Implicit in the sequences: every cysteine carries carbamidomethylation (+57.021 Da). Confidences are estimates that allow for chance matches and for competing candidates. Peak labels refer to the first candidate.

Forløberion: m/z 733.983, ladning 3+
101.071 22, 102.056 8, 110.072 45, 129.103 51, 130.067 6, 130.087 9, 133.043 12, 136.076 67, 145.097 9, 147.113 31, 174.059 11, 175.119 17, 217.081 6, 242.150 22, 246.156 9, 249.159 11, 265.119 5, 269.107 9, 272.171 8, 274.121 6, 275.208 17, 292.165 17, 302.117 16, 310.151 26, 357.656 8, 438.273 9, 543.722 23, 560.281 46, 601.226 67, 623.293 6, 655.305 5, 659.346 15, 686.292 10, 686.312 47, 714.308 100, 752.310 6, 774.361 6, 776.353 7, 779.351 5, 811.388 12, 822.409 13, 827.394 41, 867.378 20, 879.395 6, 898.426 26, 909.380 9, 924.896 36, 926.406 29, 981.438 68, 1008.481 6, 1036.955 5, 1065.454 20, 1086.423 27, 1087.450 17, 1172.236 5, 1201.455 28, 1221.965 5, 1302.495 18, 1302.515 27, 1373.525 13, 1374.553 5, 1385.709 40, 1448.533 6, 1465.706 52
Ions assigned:
* 147.113 = y(1) +K
* 275.208 = y(2) +K
* 438.273 = y(3) +Y
* 811.388 = y(6) +DEE
* 926.406 = y(7) +D
* 1086.423 = y(8) +C
* 543.722 = y(8)++
* 1201.455 = y(9) +D
* 1302.515 = y(10) +T
* 310.151 = b(3) +TAH
* 601.226 = b(5) +MC
* 714.308 = b(6) +I
* 357.656 = b(6)++
* 827.394 = b(7) +L
* 898.426 = b(8) +A
* 129.103 = y(1)-H2O
* 130.087 = y(1)-NH3
* 909.380 = y(7)-NH3
* 145.097 = a(2)
* 686.312 = a(6)
* 217.081 = int. TD
* 269.107 = int. HM
* 274.121 = int. CI
* 292.165 = int. YK
* 102.056 = imm(E)
* 110.072 = imm(H)
* 133.043 = imm(C(cam))
* 136.076 = imm(Y)
Peptide: TAHMCILATDCDDEEYKK
Probability correct: 99%
Mods: only the fixed ones; Intensity explained: 57%; Cleavages seen: 12 of 17; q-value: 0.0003; Observed mass: 2198.927 Da; Residues whose order the peaks leave open: T1-H3, M4-C5, D13-E15

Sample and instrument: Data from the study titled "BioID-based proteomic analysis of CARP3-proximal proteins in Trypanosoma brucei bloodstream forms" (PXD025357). Sample: Trypanosoma brucei. Recorded for this sample: material: cells; time: bloodstream form. Protease used: trypsin. The instrument used was Q Exactive. Charge deconvolution was applied to those fragments whose charge was readable.